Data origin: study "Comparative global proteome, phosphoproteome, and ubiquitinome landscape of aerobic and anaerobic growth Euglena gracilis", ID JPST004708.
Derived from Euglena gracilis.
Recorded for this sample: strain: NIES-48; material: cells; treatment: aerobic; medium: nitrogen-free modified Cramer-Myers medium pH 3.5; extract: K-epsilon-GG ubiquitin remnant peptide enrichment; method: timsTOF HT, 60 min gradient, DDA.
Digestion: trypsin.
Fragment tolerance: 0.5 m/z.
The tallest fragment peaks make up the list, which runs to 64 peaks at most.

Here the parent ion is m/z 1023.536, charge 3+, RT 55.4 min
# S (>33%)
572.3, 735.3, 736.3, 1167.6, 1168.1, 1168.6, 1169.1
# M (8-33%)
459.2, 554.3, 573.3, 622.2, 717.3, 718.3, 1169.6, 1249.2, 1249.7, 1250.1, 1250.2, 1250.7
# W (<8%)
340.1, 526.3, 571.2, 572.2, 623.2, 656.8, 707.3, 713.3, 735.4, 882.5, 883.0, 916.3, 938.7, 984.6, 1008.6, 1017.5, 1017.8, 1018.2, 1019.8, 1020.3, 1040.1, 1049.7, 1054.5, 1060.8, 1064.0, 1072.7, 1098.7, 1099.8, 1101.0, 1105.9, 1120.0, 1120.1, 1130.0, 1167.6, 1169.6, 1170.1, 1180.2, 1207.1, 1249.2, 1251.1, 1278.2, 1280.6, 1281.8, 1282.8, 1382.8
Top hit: ELDTLYPGGPFDPLGLANDPDALAELKVK
Match probability: 0.60
Close rivals: n/a
Measured neutral mass: 3067.586 Da
Ions assigned: 340.1 [b3-H2O], 459.2 [b4], 554.3 [b5-H2O], 572.3 [b5], 573.3 [b5 isotope], 717.3 [b6-H2O], 735.3 [b6], 882.5 [y17^2], 1168.1 [y23^2], 1249.7 [y24^2]